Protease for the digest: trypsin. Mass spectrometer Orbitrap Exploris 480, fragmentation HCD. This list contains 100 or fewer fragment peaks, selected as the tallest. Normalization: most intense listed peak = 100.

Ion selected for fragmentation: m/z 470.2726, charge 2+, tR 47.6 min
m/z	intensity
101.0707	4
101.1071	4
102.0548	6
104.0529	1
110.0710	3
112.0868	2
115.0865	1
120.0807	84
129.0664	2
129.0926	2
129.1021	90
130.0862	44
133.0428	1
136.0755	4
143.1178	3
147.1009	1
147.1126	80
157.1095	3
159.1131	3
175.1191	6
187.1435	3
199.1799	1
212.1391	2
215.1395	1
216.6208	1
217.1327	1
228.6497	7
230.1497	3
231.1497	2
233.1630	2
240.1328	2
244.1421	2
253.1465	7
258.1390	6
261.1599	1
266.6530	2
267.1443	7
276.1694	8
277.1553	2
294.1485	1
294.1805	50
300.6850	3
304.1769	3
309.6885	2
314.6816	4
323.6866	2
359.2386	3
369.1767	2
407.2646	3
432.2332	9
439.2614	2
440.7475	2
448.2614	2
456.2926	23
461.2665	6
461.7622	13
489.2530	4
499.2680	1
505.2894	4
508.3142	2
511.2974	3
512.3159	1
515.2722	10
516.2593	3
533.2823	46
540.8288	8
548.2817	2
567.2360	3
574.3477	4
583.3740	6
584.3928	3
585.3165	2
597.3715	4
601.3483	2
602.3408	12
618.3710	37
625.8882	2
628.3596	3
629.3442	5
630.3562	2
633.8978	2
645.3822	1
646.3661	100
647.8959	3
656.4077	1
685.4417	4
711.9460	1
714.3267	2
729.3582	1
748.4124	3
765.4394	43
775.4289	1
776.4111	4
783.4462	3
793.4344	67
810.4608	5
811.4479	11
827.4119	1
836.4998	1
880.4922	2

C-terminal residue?
Residue: lysine (K).

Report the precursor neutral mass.
Mass (neutral) 938.531 Da, computed as (m/z − 1.00728) × 2.

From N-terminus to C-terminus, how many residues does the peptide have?
It has 7 residues.

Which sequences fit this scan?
{"RFQTLFK": 0.99}

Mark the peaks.
646.3661 (b5) | 129.1021 (y1-H2O) | 120.0807 (immonium F) | 147.1126 (y1) | 793.4344 (b6) | 294.1805 (y2) | 533.2823 (b4) | 130.0862 (y1-NH3) | 765.4394 (a6) | 618.3710 (a5) | 461.7622 (precursor-NH3++) | 515.2722 (b4-H2O) | 432.2332 (b3) | 276.1694 (y2-H2O) | 267.1443 (b4++) | 461.2665 (precursor-H2O++) | 258.1390 (b4-H2O++) | 629.3442 (b5-NH3) | 314.6816 (b5-H2O++) | 505.2894 (a4) | 776.4111 (b6-NH3) | 101.1071 (immonium K) | 101.0707 (immonium Q) | 516.2593 (b4-NH3) | 407.2646 (y3) | 187.1435 (internal-TL-CO) | 304.1769 (b2) | 783.4462 (y6) | 628.3596 (b5-H2O) | 508.3142 (y4) | 233.1630 (internal-LF-CO) | 112.0868 (immonium R-NH3) | 323.6866 (b5++) | 277.1553 (y2-NH3) | 215.1395 (internal-TL) | 775.4289 (b6-H2O) | 261.1599 (internal-LF)

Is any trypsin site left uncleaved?
The sequence shows 1: after R1.

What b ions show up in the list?
b2, b3, b4, b5 and b6.

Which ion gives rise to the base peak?
m/z 646.3661 is due to b5, that is, the first 5 residues (RFQTL), charge 1+.

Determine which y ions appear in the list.
y1, y2, y3, y4 and y6.